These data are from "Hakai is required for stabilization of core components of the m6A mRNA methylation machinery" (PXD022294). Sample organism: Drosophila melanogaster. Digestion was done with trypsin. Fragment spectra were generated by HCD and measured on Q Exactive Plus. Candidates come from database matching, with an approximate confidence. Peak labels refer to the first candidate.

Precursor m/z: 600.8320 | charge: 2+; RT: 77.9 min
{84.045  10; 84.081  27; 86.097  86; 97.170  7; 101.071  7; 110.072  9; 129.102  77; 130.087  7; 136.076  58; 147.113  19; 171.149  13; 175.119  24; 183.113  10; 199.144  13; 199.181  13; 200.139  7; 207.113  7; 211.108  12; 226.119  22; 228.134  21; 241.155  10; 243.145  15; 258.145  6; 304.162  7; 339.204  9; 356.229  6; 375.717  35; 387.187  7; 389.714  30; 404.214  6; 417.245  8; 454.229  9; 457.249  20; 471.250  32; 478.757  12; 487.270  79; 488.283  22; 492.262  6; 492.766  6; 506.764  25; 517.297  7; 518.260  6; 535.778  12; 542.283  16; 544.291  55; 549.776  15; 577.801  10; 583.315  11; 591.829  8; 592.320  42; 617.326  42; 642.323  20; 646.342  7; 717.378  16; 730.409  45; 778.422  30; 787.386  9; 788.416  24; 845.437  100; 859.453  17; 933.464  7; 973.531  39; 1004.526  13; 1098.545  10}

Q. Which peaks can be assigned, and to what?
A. {"175.119": "y1 +R", "304.162": "y2 +E", "417.245": "y3 +L", "488.283": "y4 +A", "617.326": "y5 +E", "730.409": "y6 +I", "845.437": "y7 +D", "973.531": "y8 +K", "487.270": "y8(2+)", "544.291": "y9(2+) +N", "228.134": "b2 +LN", "356.229": "b3 +K", "478.757": "y8-NH3(2+)", "535.778": "y9-NH3(2+)", "211.108": "b2-NH3", "339.204": "b3-NH3", "454.229": "b4-NH3", "200.139": "a2", "591.829": "parent-H2O(2+)", "592.320": "parent-NH3(2+)", "243.145": "internal-NK", "84.045": "imm. E-H2O", "84.081": "imm. K-NH3", "86.097": "imm. L/I"}

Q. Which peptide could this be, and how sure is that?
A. LNKDIEALER [0.99]
Further peaks fit a co-eluting peptide: LLEREHYAAAEIQEK/3 at m/z 600.65, with y1 147.113, y3 404.214, y4 517.297, y5 646.342, y6 717.378, b6 778.422, y7 788.416, y8 859.453